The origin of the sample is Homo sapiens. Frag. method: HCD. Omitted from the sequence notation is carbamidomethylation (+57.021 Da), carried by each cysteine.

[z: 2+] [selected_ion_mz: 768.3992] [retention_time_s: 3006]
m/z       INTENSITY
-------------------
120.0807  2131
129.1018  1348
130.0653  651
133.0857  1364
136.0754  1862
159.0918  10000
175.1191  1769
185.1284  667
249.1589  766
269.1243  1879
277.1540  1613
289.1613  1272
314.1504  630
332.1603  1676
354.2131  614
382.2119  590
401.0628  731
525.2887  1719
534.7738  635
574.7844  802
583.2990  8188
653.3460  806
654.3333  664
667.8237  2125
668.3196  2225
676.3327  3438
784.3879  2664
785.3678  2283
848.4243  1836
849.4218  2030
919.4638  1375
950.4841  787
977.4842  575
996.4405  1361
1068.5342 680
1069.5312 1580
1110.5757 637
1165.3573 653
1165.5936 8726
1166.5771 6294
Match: LAWPGNIMQHVNR, 0.99
Modifications: none
Chemical formula: C68H106N22O17S
Monoisotopic mass: 1534.7827 Da
Share of listed intensity explained: 58%
Bonds covered: 9 of 12
From protein: Alpha-N-acetylneuraminate alpha-2,8-sialyltransferase ST8SIA3 (ST8SIA3, O43173)
Residues: 275-287
Taxon: Homo sapiens
Residues whose order the peaks leave open: L1-A2, N6-I7, Q9-H10
Peak labels: immonium W at 159.0918, y1 at 175.1191, b2 at 185.1284, internal PGN at 269.1243, y2 at 289.1613, b5 at 525.2887, y9++ at 534.7738, b10++ at 574.7844, y10++ at 583.2990, y5 at 653.3460, y11-NH3++ at 667.8237, y11-NH3++ 13C at 668.3196, y11++ at 676.3327, y6 at 784.3879, y9 at 1068.5342, y10 at 1165.5936